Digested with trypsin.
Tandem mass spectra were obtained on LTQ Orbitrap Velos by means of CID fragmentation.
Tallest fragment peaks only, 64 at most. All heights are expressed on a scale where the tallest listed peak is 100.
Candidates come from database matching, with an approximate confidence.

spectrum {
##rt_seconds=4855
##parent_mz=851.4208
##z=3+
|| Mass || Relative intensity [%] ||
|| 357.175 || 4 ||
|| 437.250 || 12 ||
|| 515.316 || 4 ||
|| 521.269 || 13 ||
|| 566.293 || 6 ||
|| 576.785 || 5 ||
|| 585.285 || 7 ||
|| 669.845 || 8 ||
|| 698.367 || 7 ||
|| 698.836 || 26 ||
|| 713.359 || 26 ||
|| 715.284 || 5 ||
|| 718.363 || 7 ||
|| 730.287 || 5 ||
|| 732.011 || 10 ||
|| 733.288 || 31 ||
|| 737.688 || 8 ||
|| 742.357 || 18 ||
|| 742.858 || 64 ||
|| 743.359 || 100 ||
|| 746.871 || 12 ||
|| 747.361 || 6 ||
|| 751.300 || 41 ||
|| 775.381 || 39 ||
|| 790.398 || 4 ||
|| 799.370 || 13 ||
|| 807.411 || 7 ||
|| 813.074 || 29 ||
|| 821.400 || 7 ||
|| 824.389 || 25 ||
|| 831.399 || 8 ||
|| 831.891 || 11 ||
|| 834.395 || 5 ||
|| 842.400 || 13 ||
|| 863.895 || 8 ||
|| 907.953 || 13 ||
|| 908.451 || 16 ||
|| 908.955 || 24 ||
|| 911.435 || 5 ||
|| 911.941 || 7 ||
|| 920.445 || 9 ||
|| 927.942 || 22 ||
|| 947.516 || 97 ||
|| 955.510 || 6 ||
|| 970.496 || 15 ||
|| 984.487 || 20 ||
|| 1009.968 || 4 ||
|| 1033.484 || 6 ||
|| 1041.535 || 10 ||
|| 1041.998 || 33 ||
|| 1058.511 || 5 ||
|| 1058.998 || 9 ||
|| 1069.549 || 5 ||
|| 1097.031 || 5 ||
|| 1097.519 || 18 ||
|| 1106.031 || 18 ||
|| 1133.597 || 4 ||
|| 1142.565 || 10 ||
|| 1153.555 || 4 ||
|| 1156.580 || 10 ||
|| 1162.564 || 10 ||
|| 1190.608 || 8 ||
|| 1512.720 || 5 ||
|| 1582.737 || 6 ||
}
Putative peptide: DLLQDLKENSPEEAKEFEYVR, firm
Modifications: none; Monoisotopic mass: 2551.2442 Da; Precursor mass error: -1.4 ppm; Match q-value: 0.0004; Order not shown by the fragments: P11-E13, Y19-R21
Matched peaks:
775.381: y19^3
1041.998: y17^2
813.074: y20^3
713.359: y5
698.836: y11^2
824.389: y6-H2O
927.942: y15^2
984.487: y16^2
1106.031: y18^2
1097.519: y18-NH3^2
742.357: y12^2
970.496: y7
521.269: y8^2
842.400: y6
799.370: y13^2
437.250: y3
1041.535: y8
1162.564: y19^2
1156.580: b10
920.445: b16^2
737.688: y18^3
863.895: y14^2
911.941: b16-NH3^2
585.285: b5
698.367: b6
1033.484: y17-NH3^2
747.361: b13-H2O^2
955.510: b8
1582.737: b14
566.293: y4
576.785: y9-H2O^2
1069.549: b9
1097.031: y18-H2O^2
1058.511: b18^2
911.435: b16-H2O^2
1153.555: y9-NH3
357.175: int LQD